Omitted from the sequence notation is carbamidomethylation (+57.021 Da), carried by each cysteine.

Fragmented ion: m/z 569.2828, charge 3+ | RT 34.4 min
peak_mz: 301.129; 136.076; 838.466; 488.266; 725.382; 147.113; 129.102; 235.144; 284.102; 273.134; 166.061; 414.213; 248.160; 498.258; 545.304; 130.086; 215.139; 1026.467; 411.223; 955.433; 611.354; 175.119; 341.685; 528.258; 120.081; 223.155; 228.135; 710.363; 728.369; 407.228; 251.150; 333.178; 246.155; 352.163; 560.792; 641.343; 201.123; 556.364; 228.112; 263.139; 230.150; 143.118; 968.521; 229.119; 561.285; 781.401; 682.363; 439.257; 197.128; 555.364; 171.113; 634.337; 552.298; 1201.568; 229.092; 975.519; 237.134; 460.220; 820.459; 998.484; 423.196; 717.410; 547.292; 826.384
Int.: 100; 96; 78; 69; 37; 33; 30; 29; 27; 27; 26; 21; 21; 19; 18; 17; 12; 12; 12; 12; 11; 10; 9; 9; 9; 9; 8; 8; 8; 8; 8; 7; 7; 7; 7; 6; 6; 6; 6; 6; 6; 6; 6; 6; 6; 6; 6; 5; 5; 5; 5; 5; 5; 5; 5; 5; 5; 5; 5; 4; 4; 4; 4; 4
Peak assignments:
ion	m/z
y1-H2O	129.102
y1-NH3	130.086
immonium Y	136.076
y1	147.113
a2	235.144
b2	263.139
y3	407.228
y10	1201.568
Match: YVEIDSTEAKYPYK
Estimated confidence: 90%
Modified residues: none | Calculated monoisotopic mass: 1704.8247 Da | Matched intensity: 23% | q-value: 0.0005 | Neutral mass: 1704.827 Da | Residues the ladder does not order: Y1-V2, E3-I4, D5-Y11, P12-Y13

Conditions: The sample: organism: Metallosphaera javensis and Candidatus Micrarchaeota ARM-1; material: whole cells; treatment: co-culture with symbiont ARM-1. Digest: trypsin. The spectra come from Orbitrap Exploris 480, and fragmentation was by HCD.